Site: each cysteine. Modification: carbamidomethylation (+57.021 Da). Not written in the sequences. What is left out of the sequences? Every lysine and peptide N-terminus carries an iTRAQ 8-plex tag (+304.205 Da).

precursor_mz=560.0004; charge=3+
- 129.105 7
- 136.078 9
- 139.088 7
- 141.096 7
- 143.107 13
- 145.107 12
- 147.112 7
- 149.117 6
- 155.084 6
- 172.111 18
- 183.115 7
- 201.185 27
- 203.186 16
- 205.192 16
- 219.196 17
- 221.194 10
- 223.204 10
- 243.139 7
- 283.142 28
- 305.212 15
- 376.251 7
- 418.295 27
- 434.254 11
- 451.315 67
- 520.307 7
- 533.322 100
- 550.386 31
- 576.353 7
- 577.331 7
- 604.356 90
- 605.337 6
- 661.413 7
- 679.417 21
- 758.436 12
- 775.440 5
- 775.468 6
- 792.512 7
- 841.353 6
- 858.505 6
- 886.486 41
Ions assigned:
y1	451.315
y2	550.386
y3	679.417
y4	792.512
b1	418.295
b2	533.322
b3	604.356
b5	758.436
b6	886.486
y3-H2O	661.413
int(PGQ)	283.142
cleaved tag	305.212
Interpretation: LDAPGQIEVK - confident, 99%
Elemental formula: C61[13C]14H128N18[15N]2O22 | Precursor error: -7.7 ppm | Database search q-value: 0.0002 | Protein: Tenascin C (TNC, A0ABI7X4E5) | Neutral mass: 1676.979 Da | Residues the ladder does not order: P4-G5

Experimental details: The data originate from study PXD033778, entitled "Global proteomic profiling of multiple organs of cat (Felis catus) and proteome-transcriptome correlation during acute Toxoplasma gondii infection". This sample is of Felis catus origin. Sample details: time: 7 days post-infection. Protein cleavage by trypsin. MS used: TripleTOF 5600.